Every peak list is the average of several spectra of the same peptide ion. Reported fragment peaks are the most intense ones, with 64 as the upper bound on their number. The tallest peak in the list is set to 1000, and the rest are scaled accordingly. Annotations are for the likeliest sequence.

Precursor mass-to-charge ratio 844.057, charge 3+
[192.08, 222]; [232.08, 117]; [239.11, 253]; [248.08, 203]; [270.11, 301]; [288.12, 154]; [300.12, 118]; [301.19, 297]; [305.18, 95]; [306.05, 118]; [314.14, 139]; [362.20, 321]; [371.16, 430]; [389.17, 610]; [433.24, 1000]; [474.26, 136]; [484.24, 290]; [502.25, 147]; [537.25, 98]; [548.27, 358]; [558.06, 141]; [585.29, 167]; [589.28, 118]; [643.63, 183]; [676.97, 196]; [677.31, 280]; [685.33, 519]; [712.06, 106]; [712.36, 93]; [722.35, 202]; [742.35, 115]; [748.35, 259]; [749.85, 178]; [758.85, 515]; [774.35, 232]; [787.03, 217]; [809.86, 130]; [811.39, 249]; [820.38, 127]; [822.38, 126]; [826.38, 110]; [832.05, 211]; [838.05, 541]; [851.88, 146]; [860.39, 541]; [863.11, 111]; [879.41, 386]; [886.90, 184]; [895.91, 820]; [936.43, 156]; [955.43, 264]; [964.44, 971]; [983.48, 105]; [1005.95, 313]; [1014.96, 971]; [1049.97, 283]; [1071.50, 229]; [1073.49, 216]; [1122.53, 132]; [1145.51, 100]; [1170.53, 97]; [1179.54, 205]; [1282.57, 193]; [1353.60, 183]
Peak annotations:
internal-TH	239.11
b3-18	270.11
b3	288.12
y3	305.18
y4	362.20
b4-18	371.16
b4	389.17
y5	433.24
a5	474.26
b5-18	484.24
b5	502.25
y6	548.27
b6-18	585.29
b11^2+	589.28
y13^2+	677.31
y7	685.33
b7-18	722.35
y21^3+	748.35
y14^2+	774.35
y15^2+	809.86
b8	811.39
y23^3+	820.38
y8	822.38
b15^2+	826.38
precursor-18^3+	838.05
y16-17^2+	851.88
y16^2+	860.39
y9	879.41
y17-18^2+	886.90
y17^2+	895.91
y18-18^2+	955.43
y18^2+	964.44
b10	983.48
y19-18^2+	1005.95
y19^2+	1014.96
y20^2+	1071.50
y11	1145.51
y22-18^2+	1170.53
y22^2+	1179.54
y12	1282.57
y13	1353.60
Best hit: ATDTLTHATAH[Carbamidomethyl]AHEHGHHDAGGTK
How sure: very likely, 95%
Backbone bonds with an ion: 20 of 23
From protein: Cytochrome bo(3) ubiquinol oxidase subunit 3 (cyoC, P0ABJ3)
Position in protein: 2-25

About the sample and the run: Sample species: Escherichia coli. Fragmentation method: HCD.